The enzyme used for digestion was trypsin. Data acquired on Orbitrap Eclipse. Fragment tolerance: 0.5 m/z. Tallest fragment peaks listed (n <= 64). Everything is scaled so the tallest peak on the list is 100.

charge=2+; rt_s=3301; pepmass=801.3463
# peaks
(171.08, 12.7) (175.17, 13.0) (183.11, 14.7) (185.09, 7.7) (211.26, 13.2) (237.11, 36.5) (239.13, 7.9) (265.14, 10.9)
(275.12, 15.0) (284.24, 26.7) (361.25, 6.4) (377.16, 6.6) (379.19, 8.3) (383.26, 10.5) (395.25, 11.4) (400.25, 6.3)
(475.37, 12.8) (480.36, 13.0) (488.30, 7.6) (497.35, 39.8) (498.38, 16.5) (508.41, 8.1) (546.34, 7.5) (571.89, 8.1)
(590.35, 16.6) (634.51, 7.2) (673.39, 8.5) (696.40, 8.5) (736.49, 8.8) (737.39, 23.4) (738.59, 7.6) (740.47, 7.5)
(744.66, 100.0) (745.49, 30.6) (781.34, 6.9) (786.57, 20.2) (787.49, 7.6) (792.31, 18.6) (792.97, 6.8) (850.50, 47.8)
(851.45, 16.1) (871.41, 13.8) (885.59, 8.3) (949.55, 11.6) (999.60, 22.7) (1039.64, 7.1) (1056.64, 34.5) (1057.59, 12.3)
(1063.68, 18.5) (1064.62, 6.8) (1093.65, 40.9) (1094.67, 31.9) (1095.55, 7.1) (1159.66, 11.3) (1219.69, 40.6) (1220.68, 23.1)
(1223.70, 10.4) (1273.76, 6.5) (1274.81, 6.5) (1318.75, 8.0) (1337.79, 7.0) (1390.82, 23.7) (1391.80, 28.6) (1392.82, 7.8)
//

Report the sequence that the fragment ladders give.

The neutral mass calculated from the precursor m/z 801.3463 and charge 2+ is 1600.678 Da.

From the C-terminus, the y series, with water plus one proton (19.018) as its origin:
y1 175.17: +156.15 = R
y3 475.37: +300.20 = a gap that fits H + Y, or N + W (order open)
y4 590.35: +114.98 = D
y5 737.39: +147.04 = a gap consistent with F, or M(+15.99)
y6 850.50: +113.11 = L/I
y7 949.55: +99.05 = V
y8 1063.68: +114.13 = N
y9 1223.70: +160.02 = C(+57.02)
y10 1337.79: +114.09 = N
Subtracting the last y ion from MH+: 263.90 = a gap that fits T + Y (order open)

b ladder from the N-terminus, baseline proton = 1.007:
b2 265.14: +264.13 = a gap that fits T + Y (order open)
b3 379.19: +114.05 = N

The steps fix [264.13]NC(+57.02)NVL[147.04]D[300.20]R, where a mass stands for residues that they leave open. I and L are not distinguished.

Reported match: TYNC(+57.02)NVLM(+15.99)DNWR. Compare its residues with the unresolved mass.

TY accounts for the 264.13 gap (calc. 264.111).
M(+15.99) accounts for the 147.04 gap (calc. 147.035).
NW accounts for the 300.20 gap (calc. 300.122).
The whole peptide comes to 1600.676 Da, against 1600.678 measured.

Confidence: 99%
Ion assignments:
  175.17 y1
  237.11 a2
  265.14 b2
  379.19 b3
  475.37 y3
  590.35 y4
  737.39 y5
  792.31 p-H2O 2+
  850.50 y6
  851.45 y6 13C
  949.55 y7
  1063.68 y8
  1064.62 y8 13C
  1223.70 y9
  1337.79 y10